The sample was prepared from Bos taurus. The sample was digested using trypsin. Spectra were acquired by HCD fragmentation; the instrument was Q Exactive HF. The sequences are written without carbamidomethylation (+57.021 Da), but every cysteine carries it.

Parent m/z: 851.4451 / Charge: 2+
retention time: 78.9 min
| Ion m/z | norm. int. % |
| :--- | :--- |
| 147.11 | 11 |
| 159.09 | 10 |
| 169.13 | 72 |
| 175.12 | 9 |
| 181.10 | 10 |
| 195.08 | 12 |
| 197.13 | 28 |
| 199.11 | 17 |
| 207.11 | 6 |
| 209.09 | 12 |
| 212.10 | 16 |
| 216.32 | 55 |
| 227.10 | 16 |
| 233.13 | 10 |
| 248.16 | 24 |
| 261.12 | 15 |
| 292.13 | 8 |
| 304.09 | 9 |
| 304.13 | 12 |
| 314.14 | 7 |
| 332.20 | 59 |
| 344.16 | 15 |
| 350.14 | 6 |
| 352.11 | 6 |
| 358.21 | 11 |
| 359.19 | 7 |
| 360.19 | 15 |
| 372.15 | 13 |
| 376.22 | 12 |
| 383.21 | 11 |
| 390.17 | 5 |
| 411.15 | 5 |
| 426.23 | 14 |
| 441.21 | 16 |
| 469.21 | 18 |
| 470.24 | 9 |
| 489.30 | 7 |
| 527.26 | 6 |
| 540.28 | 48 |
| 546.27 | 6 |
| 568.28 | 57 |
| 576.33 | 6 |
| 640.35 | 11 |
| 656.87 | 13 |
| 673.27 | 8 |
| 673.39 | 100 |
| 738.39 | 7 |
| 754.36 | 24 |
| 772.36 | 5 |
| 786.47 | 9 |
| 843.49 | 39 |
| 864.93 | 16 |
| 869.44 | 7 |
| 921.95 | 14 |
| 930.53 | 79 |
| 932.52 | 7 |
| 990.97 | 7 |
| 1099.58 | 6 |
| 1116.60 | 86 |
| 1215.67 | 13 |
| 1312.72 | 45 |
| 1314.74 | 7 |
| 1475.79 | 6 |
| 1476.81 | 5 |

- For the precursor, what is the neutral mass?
  Applying (m/z − 1.00728) × 2 yields 1700.876 Da.

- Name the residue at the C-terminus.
  Lysine, K.

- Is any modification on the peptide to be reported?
  No modification to report.

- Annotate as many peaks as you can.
  - 147.11: y1
- 248.16: y2
- 376.22: y3
- 489.30: y4
- 576.33: y5
- 673.39: y6
- 786.47: y7
- 843.49: y8
- 930.53: y9
- 1116.60: y10
- 1215.67: y11
- 1312.72: y12
- 656.87: y12^2
- 1475.79: y13
- 227.10: b2
- 390.17: b3
- 772.36: b6
- 358.21: y3-18
- 359.19: y3-17
- 1099.58: y10-17
- 209.09: b2-18
- 372.15: b3-18
- 469.21: b4-18
- 568.28: b5-18
- 754.36: b6-18
- 199.11: a2
- 169.13: PV-28 internal
- 197.13: PV internal
- 233.13: PY-28 internal
- 261.12: PY internal
- 360.19: YPV internal
- 383.21: PVW internal
- 426.23: PSLQ internal
- 470.24: PVWS internal
- 527.26: PVWSG internal
- 640.35: PVWSGL internal
- 159.09: immonium W

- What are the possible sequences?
  EPYPVWSGLPSLQTK (near certain)

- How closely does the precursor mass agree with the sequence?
  Error -1.0 ppm vs. calculated m/z 851.4460.

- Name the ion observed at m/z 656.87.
  Identity of m/z 656.87: y12^2 - the last 12 residues (PVWSGLPSLQTK), charge 2+.

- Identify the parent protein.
  Prolactin (PRL, P01239), residues 175 to 189; the same sequence is also encoded elsewhere (other genes: 4).